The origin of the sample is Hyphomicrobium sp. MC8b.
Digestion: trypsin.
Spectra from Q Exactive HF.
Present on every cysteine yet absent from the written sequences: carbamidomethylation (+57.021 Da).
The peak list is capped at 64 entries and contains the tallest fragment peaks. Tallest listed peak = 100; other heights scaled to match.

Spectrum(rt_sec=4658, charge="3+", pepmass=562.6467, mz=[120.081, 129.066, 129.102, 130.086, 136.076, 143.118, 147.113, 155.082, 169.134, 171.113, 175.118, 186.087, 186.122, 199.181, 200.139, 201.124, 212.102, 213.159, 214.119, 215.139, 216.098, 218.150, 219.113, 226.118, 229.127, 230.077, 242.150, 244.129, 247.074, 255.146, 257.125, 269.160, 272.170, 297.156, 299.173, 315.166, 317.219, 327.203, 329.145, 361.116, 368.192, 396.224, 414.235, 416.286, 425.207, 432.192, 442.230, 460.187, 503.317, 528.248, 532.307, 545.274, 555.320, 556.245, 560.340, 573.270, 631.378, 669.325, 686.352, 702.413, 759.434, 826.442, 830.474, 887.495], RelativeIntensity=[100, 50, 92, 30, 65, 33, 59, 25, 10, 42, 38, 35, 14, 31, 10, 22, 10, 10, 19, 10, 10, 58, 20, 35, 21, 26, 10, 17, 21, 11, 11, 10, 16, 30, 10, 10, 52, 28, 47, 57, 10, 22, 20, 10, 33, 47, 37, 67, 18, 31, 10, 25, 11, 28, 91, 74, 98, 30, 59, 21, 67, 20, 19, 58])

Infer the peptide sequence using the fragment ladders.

The 3+ precursor at m/z 562.6467 corresponds to a neutral mass of 1684.918 Da.

Here is the y series, read from the C-terminus and starting from water plus a proton (19.018):
y1 147.113: +128.095 = K
y2 218.150: +71.037 = A
y3 317.219: +99.069 = V
y4 416.286: +99.067 = V
y5 503.317: +87.031 = S
y6 560.340: +57.023 = G
y7 631.378: +71.038 = A
y8 702.413: +71.035 = A
y9 759.434: +57.021 = G
y10 830.474: +71.040 = A
y11 887.495: +57.021 = G
Taking the last y ion from MH+ leaves 798.43 = a gap that this step does not resolve

b series (read from the N-terminus; start 1.007, a proton):
b2 247.074: +246.067 = a gap, perhaps D + M
b3 361.116: +114.042 = N
b4 460.187: +99.071 = V
b5 573.270: +113.083 = L/I
b6 686.352: +113.082 = L/I

Across the two ladders, b 686.352 to the complement of y 887.495: 113.09 = L/I

The steps fix [246.067]NVLLLGAGAAGSVVAK, where a mass stands for residues that they leave open. L stands for leucine or isoleucine, which have the same mass.

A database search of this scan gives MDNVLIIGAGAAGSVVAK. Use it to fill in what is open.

246.067 = MD (calculated 246.067)
Whole peptide: calculated 1684.918 Da, measured 1684.918.

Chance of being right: 99%
Matched peaks:
129.07  internal-GA
129.10  y1-18
130.09  y1-17
143.12  internal-IG-28
147.11  y1
171.11  internal-IG
186.09  internal-GAG
186.12  internal-NV-28
200.14  y2-18
201.12  y2-17
213.16  internal-VL
214.12  internal-NV
216.10  internal-AGS
218.15  y2
226.12  internal-GSV-18
230.08  internal-DN
242.15  internal-IGA
244.13  internal-GSV
247.07  b2
257.13  internal-GAGA
299.17  internal-IGAG
315.17  internal-AGSV
317.22  y3
327.20  internal-NVL
329.15  internal-DNV
361.12  b3
416.29  y4
432.19  a4
442.23  internal-DNVL
460.19  b4
503.32  y5
545.27  a5
556.25  b5-17
560.34  y6
573.27  b5
631.38  y7
669.33  b6-17
686.35  b6
702.41  y8
759.43  y9
830.47  y10
887.50  y11